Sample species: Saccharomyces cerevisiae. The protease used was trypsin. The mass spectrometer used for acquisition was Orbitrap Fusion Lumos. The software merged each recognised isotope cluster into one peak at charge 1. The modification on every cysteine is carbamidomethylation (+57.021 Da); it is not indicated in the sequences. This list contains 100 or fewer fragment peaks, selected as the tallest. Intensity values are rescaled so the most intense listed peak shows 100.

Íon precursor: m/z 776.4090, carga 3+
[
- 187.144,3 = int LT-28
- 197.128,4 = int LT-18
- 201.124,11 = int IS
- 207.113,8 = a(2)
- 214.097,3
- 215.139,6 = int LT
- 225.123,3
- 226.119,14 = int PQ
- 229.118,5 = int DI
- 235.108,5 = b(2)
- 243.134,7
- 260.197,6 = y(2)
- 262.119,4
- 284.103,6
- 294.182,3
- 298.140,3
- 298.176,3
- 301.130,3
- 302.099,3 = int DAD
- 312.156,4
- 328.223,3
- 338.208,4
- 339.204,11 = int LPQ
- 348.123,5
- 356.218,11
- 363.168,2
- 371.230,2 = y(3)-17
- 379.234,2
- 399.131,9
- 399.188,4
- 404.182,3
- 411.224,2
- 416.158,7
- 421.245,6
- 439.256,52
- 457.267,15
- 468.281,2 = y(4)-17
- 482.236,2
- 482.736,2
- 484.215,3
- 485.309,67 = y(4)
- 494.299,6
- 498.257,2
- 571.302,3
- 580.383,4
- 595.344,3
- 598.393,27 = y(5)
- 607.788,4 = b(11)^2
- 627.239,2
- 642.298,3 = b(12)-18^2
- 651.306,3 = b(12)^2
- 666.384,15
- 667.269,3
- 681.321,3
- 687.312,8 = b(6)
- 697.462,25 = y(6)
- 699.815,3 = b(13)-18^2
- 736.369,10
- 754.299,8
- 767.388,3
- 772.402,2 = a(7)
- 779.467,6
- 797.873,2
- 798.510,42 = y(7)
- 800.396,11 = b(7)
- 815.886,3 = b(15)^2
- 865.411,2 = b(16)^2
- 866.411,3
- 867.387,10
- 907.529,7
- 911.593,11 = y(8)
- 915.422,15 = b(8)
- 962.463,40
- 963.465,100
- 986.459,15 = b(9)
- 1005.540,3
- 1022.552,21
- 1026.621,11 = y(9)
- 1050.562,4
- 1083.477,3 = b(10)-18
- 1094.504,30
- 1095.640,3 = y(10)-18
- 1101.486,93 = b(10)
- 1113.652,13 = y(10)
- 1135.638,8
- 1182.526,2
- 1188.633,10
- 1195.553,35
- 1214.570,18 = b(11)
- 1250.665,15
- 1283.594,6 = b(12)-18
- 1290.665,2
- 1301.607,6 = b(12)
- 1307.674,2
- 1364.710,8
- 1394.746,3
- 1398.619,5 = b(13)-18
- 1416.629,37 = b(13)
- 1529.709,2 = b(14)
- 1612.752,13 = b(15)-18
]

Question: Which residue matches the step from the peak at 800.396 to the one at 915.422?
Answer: Gap 115.026: aspartate (D), residue mass 115.027.

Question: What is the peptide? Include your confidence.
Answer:
1. SFISHDIDADLSDLTVLPQLK (99%)